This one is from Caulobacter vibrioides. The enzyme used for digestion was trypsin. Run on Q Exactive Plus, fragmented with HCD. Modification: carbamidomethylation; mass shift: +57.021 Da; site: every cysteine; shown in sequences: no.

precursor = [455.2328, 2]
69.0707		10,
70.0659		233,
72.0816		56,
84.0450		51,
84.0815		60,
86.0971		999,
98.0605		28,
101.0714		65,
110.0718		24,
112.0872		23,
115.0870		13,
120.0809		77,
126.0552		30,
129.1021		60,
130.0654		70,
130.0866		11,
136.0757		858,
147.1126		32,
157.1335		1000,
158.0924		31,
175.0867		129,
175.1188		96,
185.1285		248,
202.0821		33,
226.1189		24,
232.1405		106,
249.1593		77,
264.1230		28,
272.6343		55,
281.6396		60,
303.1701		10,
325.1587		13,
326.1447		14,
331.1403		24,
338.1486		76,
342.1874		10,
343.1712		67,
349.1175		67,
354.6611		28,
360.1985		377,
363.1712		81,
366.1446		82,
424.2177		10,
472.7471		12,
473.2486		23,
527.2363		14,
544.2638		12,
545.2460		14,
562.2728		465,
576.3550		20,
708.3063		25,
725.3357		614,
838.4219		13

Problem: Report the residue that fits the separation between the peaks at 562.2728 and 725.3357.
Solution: Here the gap is 163.0629, a match for tyrosine (Y) with its residue mass of 163.0633.

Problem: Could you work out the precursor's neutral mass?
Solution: (m/z − 1.00728) × 2 = 908.451 Da.

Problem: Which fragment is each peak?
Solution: y(1)+ (175.1188), y(2)+ (232.1405), y(3)+ (360.1985), y(4)+ (562.2728), y(4)++ (281.6396), y(5)+ (725.3357), y(5)++ (363.1712), y(6)+ (838.4219), b(2)+ (185.1285), y(1)-NH3+ (158.0924), y(3)-H2O+ (342.1874), y(3)-NH3+ (343.1712), y(4)-H2O+ (544.2638), y(4)-NH3+ (545.2460), y(5)-NH3+ (708.3063), y(5)-NH3++ (354.6611), a(2)+ (157.1335), internal W(ox)Q (331.1403), internal YW(ox)-CO (338.1486), internal YW(ox) (366.1446), imm(Q-NH3) (84.0450), imm(L/I) (86.0971), imm(Q) (101.0714), imm(R-NH3) (112.0872), imm(Y) (136.0757)

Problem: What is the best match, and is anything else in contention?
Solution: ALYW(ox)QGR (prob. 0.90)

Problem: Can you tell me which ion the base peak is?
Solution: mz=157.1335; ion=a(2)+; description=the first 2 residues (AL), charge 1+, minus CO